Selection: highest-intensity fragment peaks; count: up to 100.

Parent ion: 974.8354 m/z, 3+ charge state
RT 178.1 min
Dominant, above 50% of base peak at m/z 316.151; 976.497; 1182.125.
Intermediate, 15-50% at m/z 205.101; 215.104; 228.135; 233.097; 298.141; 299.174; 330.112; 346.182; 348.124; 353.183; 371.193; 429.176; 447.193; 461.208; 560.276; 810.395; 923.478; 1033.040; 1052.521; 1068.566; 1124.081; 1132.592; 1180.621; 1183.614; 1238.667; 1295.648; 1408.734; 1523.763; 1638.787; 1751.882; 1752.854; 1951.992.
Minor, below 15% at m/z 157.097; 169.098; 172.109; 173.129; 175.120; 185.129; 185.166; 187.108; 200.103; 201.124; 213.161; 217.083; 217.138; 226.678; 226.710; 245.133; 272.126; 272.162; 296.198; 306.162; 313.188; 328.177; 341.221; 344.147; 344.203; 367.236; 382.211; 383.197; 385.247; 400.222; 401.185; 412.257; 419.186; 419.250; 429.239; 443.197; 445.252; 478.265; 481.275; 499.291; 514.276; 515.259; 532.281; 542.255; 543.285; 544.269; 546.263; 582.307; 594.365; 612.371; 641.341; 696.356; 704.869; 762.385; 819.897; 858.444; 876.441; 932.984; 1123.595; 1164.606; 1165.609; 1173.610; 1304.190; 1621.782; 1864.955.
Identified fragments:
175.120	y1+
306.162	y2+
419.250	y3+
582.307	y4+
696.356	y5+
810.395	y6+
923.478	y7+
1052.521	y8+
1180.621	y9+
1295.648	y10+
1408.734	y11+
704.869	y11++
1523.763	y12+
762.385	y12++
1638.787	y13+
819.897	y13++
1751.882	y14+
876.441	y14++
1864.955	y15+
932.984	y15++
1951.992	y16+
976.497	y16++
1033.040	y17++
1068.566	y18++
1132.592	y19++
1182.125	y20++
1238.667	y21++
1304.190	y22++
215.104	b2+
316.151	b3+
447.193	b4+
560.276	b5+
858.444	b8+
1123.595	y19-H2O++
1124.081	y19-NH3++
1173.610	y20-NH3++
298.141	b3-H2O+
641.341	b6-H2O+
187.108	a2+
532.281	a5+
172.109	int. QA-CO
173.129	int. IS-CO
185.129	int. AI
185.166	int. IV-CO
200.103	int. QA
201.124	int. IS
205.101	int. TM-CO
213.161	int. IV
217.083	int. DT
217.138	int. MI-CO
228.135	int. VQ
233.097	int. TM
245.133	int. MI
272.162	int. AIS
299.174	int. VQA
313.188	int. QAI
330.112	int. DTM-H2O
341.221	int. IVQ
344.147	int. LDD
344.203	int. MIV
346.182	int. TMI
348.124	int. DTM
385.247	int. AISL
400.222	int. QAIS
412.257	int. IVQA
429.239	int. SLLD
445.252	int. TMIV
461.208	int. DTMI
Best hit: VDTMIVQAISLLDDLDKELNNYIMR (confidence 99%)
Modified residues: none | Formula: C127H212N32O42S2 | Mass error: -1.2 ppm | Bonds covered: 23 of 24 | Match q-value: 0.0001 | Protein: Nucleolar protein 58 (NOP58, Q9Y2X3) | Precursor neutral mass: 2921.484 Da

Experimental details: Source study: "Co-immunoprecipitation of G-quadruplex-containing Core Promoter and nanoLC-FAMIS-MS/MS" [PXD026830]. This sample is of Homo sapiens origin. Experimental condition: strain: HEK293T; material: nuclear extract; extract: pull-down with biotinylated G4-containing core promoter DNA; treatment: vehicle (DMSO). Digest: trypsin. Fragmentation by HCD; spectra measured on Orbitrap Exploris 480.